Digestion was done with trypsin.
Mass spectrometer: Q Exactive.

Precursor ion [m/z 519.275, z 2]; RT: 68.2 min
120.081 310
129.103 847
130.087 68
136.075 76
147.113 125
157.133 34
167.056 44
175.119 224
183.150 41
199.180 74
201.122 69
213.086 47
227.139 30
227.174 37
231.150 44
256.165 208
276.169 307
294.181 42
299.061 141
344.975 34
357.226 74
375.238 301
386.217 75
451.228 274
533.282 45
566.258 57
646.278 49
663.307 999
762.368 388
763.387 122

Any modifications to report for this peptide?
Negative.

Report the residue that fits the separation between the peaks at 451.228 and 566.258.
A gap of 115.030 fits aspartate (D), residue mass 115.027.

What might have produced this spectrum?
1. FKVPDFER (confidence 0.99)

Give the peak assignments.
y(5)	663.307
y(6)	762.368
immonium F	120.081
b(2)	276.169
b(3)	375.238
y(3)	451.228
y(1)	175.119
b(3)-H2O	357.226
y(4)	566.258
y(5)-NH3	646.278
int. PD	213.086